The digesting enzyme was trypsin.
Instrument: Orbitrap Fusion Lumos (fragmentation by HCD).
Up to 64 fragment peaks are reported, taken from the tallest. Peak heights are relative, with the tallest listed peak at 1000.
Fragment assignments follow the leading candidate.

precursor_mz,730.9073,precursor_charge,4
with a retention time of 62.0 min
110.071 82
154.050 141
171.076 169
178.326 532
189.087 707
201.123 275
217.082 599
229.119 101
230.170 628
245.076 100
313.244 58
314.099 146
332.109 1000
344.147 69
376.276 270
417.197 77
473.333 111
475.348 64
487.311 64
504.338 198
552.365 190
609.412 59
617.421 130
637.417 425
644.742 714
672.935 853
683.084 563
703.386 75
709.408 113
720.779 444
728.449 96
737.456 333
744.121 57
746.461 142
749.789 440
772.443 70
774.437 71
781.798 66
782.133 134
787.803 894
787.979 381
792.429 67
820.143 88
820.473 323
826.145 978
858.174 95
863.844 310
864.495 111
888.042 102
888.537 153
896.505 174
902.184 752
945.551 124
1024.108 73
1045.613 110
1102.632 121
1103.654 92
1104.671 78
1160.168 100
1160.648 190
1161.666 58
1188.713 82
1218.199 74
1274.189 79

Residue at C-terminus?
K, lysine.

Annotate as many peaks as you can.
189.09 -> a2, 201.12 -> int SI, 217.08 -> b2, 229.12 -> int DL, 230.17 -> whole tag, 245.08 -> int ED, 314.10 -> b3-H2O, 332.11 -> b3, 344.15 -> int DLD, 376.28 -> y1, 487.31 -> y2-NH3, 504.34 -> y2, 552.37 -> y5++, 617.42 -> y3, 637.42 -> y7++, 644.74 -> y11+++, 672.94 -> y8++, 683.08 -> y12+++, 703.39 -> int DK[TMT6plex]TE, 720.78 -> y13+++, 728.45 -> y4-H2O, 737.46 -> y9++, 746.46 -> y4, 749.79 -> y14+++, 787.80 -> y15+++, 787.98 -> y10++, 826.15 -> y16+++, 863.84 -> y17+++, 902.18 -> y18+++

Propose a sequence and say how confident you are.
SEDLDNSIDK[TMT6plex]TEAGIK[TMT6plex]ELQK[TMT6plex]
ID confidence: 0.99
Lower-ranked matches: nothing close

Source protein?
Structural maintenance of chromosomes protein 3 (SMC3, Q9UQE7), residues 880 to 899.